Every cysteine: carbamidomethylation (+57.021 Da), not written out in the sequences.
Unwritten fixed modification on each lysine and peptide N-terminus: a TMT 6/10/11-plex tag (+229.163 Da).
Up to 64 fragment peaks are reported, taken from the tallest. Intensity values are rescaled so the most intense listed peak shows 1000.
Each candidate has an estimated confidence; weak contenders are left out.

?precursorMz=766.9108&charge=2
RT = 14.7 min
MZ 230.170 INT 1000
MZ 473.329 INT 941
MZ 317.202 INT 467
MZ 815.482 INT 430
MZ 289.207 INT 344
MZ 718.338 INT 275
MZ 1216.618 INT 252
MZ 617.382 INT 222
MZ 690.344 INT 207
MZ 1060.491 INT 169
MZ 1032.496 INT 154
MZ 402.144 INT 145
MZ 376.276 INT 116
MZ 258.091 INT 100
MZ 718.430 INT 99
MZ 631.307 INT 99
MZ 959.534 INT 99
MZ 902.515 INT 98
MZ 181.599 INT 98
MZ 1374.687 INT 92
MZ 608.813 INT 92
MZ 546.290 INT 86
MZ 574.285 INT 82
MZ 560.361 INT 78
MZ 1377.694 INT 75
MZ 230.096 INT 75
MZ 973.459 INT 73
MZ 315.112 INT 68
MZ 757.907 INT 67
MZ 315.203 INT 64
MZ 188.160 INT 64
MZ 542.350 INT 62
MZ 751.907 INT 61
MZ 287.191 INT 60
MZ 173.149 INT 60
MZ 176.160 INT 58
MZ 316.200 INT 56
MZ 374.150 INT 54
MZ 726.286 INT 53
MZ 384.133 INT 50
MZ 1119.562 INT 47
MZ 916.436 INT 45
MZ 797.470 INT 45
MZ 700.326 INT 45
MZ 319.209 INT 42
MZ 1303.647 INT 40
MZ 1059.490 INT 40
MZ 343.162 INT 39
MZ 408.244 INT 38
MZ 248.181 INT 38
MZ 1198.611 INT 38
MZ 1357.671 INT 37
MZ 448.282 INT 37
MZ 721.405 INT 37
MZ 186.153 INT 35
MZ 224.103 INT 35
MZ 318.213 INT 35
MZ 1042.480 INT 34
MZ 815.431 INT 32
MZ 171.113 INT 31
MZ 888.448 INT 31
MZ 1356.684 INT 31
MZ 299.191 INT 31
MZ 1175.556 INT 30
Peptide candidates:
#1 SPCGSPTGSPK (0.99)
Molecular formula: C59[13C]8H111N15[15N]2O21S; Calculated monoisotopic mass: 1531.8070 Da; Mass error: +0.0 ppm; Cleavages seen: 10 of 10; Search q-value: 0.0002; Protein match: E3 ubiquitin-protein ligase CBL-B (Cblb, Q8K4S7); Organism: Rattus norvegicus; Stretches of unproven order: none
Fragment assignments:
MZ 230.170 INT 1000 [cleaved tag]
MZ 473.329 INT 941 [y2+]
MZ 317.202 INT 467 [b1+]
MZ 815.482 INT 430 [y6+]
MZ 289.207 INT 344 [a1+]
MZ 718.338 INT 275 [b5+]
MZ 1216.618 INT 252 [y10+]
MZ 617.382 INT 222 [y4+]
MZ 690.344 INT 207 [a5+]
MZ 1060.491 INT 169 [b9+]
MZ 1032.496 INT 154 [a9+]
MZ 402.144 INT 145 [int PCGS]
MZ 376.276 INT 116 [y1+]
MZ 258.091 INT 100 [int PC]
MZ 718.430 INT 99 [y5+]
MZ 631.307 INT 99 [b4+]
MZ 959.534 INT 99 [y8+]
MZ 902.515 INT 98 [y7+]
MZ 181.599 INT 98 [unassigned]
MZ 1374.687 INT 92 [unassigned]
MZ 608.813 INT 92 [y10++]
MZ 546.290 INT 86 [a3+]
MZ 574.285 INT 82 [b3+]
MZ 560.361 INT 78 [y3+]
MZ 1377.694 INT 75 [unassigned]
MZ 230.096 INT 75 [int PC-CO]
MZ 973.459 INT 73 [b8+]
MZ 315.112 INT 68 [int PCG]
MZ 757.907 INT 67 [precursor-H2O++]
MZ 315.203 INT 64 [unassigned]
MZ 188.160 INT 64 [unassigned]
MZ 542.350 INT 62 [y3-H2O+]
MZ 751.907 INT 61 [unassigned]
MZ 287.191 INT 60 [unassigned]
MZ 173.149 INT 60 [unassigned]
MZ 176.160 INT 58 [unassigned]
MZ 316.200 INT 56 [unassigned]
MZ 374.150 INT 54 [unassigned]
MZ 726.286 INT 53 [unassigned]
MZ 384.133 INT 50 [unassigned]
MZ 1119.562 INT 47 [y9+]
MZ 916.436 INT 45 [b7+]
MZ 797.470 INT 45 [y6-H2O+]
MZ 700.326 INT 45 [b5-H2O+]
MZ 319.209 INT 42 [unassigned]
MZ 1303.647 INT 40 [unassigned]
MZ 1059.490 INT 40 [unassigned]
MZ 343.162 INT 39 [int GSPT]
MZ 408.244 INT 38 [y6++]
MZ 248.181 INT 38 [unassigned]
MZ 1198.611 INT 38 [y10-H2O+]
MZ 1357.671 INT 37 [unassigned]
MZ 448.282 INT 37 [unassigned]
MZ 721.405 INT 37 [unassigned]
MZ 186.153 INT 35 [unassigned]
MZ 224.103 INT 35 [unassigned]
MZ 318.213 INT 35 [unassigned]
MZ 1042.480 INT 34 [b9-H2O+]
MZ 815.431 INT 32 [unassigned]
MZ 171.113 INT 31 [unassigned]
MZ 888.448 INT 31 [a7+]
MZ 1356.684 INT 31 [unassigned]
MZ 299.191 INT 31 [unassigned]
MZ 1175.556 INT 30 [unassigned]

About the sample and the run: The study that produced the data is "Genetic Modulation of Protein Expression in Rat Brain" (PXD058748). Source species: Rattus norvegicus. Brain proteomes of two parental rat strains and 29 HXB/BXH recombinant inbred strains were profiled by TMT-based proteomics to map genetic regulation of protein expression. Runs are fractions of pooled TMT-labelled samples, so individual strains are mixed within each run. Recorded for this sample: material: whole brain. Digestion enzyme: trypsin. The fragmentation method was HCD, and the measurements were made on Orbitrap Fusion.